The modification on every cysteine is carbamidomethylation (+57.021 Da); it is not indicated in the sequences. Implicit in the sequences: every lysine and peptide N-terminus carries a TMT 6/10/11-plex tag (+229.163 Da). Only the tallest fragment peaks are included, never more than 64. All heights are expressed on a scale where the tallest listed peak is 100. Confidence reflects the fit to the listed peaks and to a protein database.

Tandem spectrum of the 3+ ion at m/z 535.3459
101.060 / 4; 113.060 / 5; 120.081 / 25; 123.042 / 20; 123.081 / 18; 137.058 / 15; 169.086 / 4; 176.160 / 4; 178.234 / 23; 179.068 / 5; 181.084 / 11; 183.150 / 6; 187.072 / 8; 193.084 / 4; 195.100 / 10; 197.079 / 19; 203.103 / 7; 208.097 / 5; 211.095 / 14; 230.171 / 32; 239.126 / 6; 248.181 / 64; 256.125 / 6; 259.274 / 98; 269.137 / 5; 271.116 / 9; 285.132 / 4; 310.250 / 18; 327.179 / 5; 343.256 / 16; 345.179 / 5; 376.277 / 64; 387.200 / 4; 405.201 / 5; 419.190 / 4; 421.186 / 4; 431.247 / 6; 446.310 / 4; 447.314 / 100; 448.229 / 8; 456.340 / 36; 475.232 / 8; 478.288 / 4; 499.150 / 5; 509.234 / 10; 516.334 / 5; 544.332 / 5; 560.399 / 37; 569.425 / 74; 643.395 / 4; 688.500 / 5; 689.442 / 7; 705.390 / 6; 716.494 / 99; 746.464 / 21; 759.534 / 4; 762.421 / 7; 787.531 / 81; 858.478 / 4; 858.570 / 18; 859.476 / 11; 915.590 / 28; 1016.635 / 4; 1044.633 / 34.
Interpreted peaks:
447.314  y2
716.494  b4
787.531  b5
569.425  b3
376.277  y1
560.399  y3
456.340  b2
1044.633  b8
230.171  intact tag
915.590  b7
120.081  immonium F
746.464  y5
858.570  b6
343.256  b1
187.072  internal-GE
689.442  y4
688.500  a4
759.534  a5
1016.635  a8
ID: LLIFAAGELAK
Est. probability: 0.99
Chemical formula: C71[13C]8H132N14[15N]2O18
Calculated monoisotopic mass: 1603.0115 Da
Backbone bonds with an ion: 10 of 10
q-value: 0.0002
Protein: Urease subunit gamma (ureA, P75030)
Position in protein: 11-21
Stretches of unproven order: none

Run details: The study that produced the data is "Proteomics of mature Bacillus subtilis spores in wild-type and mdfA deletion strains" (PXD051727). The sample material stems from Bacillus subtilis PY79. The sample: strain: PY79; material: mature spores; extract: high pH reversed-phase peptide fraction; fraction: 8. Cleaved with trypsin. The mass spectrometer was Orbitrap Fusion.